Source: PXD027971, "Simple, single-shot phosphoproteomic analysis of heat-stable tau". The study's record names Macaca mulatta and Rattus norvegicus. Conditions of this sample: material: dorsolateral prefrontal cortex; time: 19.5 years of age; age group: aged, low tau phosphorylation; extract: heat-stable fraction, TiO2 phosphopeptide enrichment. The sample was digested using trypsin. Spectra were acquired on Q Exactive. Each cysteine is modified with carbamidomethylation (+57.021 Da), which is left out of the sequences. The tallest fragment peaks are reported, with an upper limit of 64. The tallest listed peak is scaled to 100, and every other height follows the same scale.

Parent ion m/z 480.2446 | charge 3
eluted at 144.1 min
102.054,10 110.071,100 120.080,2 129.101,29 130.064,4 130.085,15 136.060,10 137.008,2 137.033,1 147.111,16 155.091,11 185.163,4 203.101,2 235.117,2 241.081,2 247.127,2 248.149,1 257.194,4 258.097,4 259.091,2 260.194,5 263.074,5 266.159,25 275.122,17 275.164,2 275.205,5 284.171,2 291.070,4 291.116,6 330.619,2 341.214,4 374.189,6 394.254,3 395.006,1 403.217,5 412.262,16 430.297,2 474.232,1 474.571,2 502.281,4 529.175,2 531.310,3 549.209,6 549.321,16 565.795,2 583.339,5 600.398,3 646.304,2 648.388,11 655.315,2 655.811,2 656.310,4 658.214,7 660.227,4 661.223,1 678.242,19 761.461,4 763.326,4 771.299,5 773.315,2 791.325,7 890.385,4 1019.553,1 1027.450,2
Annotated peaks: 147.11 is y1 | 275.21 is y2 | 412.26 is y3 | 549.32 is y4 | 275.16 is y4++ | 648.39 is y5 | 1019.55 is y8 | 291.12 is b2 | 678.24 is b5 | 791.33 is b6 | 890.39 is b7 | 1027.45 is b8 | 129.10 is y1-H2O | 130.09 is y1-NH3 | 257.19 is y2-H2O | 394.25 is y3-H2O | 531.31 is y4-H2O | 565.80 is y9-H2O++ | 660.23 is b5-H2O | 330.62 is b5-H2O++ | 773.32 is b6-H2O | 763.33 is a6 | 474.23 is p-H2O+++ | 241.08 is internal EE-H2O | 247.13 is internal HH-CO | 259.09 is internal EE | 266.16 is internal HK | 275.12 is internal HH | 374.19 is internal VHH | 403.22 is internal HHK | 502.28 is internal VHHK | 102.05 is E immonium | 110.07 is H immonium | 474.57 is p-H2O+++ iso1
Best match: H(+15.99)HEEEIVHHKK, very low; HH(+15.99)EEEIVHHKK, very low
Measured neutral mass: 1437.712 Da